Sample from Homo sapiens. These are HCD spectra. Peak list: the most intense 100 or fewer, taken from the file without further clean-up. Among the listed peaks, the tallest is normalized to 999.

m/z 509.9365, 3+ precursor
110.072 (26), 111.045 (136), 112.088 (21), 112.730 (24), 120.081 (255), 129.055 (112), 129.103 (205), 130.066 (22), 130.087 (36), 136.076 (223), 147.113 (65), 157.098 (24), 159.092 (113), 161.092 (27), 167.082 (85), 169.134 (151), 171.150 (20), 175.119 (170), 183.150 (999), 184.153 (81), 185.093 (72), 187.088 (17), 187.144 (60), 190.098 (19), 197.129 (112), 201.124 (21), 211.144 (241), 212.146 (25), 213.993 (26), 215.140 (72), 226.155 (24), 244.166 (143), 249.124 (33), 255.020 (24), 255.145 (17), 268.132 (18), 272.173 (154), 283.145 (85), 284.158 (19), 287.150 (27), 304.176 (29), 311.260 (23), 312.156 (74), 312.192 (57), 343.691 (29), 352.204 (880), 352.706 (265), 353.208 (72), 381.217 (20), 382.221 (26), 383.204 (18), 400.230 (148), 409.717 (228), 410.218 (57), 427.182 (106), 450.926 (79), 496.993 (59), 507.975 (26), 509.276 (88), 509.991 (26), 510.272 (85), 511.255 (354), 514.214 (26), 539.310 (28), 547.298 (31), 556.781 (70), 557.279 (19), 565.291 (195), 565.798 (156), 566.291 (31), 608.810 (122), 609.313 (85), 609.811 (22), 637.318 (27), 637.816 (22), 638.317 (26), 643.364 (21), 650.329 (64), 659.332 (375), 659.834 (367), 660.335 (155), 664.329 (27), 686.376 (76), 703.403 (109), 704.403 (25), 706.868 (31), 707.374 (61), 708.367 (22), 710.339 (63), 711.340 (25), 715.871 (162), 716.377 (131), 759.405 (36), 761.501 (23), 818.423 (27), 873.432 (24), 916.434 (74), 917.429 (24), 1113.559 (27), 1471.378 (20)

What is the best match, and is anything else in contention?
PLTSPVDDFRQPR (confidence 99%)

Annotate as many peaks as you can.
- Imm-R-NH3, 112.088
- Imm-F, 120.081
- int. SP-CO, 157.098
- int. SP-H2O, 167.082
- int. PV-CO, 169.134
- y(1), 175.119
- a(2), 183.150
- a(2) M+1, 184.153
- int. SP, 185.093
- int. LT-CO, 187.144
- int. PV, 197.129
- b(2), 211.144
- b(2) M+1, 212.146
- int. LT, 215.140
- y(2)-NH3, 255.145
- y(2), 272.173
- int. SPV, 284.158
- int. FR, 304.176
- int. PVD, 312.156
- b(3), 312.192
- y(5)-NH3 2+, 343.691
- y(5) 2+, 352.204
- y(5) 2+ M+1, 352.706
- y(5) 2+ M+2, 353.208
- b(4)-H2O, 381.217
- y(3)-H2O, 382.221
- y(3)-NH3, 383.204
- y(3), 400.230
- y(6) 2+, 409.717
- y(6) 2+ M+1, 410.218
- int. PVDD, 427.182
- y(4)-NH3, 539.310
- y(9)-NH3 2+, 556.781
- y(9)-NH3 2+ M+1, 557.279
- y(9) 2+, 565.291
- y(9) 2+ M+1, 565.798
- y(10) 2+, 608.810
- y(10) 2+ M+1, 609.313
- y(10) 2+ M+2, 609.811
- y(11)-H2O 2+, 650.329
- y(11) 2+, 659.332
- y(11) 2+ M+1, 659.834
- y(11) 2+ M+2, 660.335
- y(5)-NH3, 686.376
- y(5), 703.403
- y(5) M+1, 704.403
- y(12)-H2O 2+, 706.868
- y(12) 2+, 715.871
- y(12) 2+ M+1, 716.377
- y(6), 818.423
- y(7)-NH3, 916.434
- y(7)-NH3 M+1, 917.429

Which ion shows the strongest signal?
The identity of the m/z 183.150 peak is a(2): the first 2 residues (PL), charge 1+, minus CO.

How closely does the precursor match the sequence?
With a calculated m/z of 509.9353, the error comes to +2.3 ppm.

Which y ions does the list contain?
y1, y2, y3, y5, y6, y9, y10, y11 and y12.

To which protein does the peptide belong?
Occludin (OCLN, Q16625), residues 355 to 367.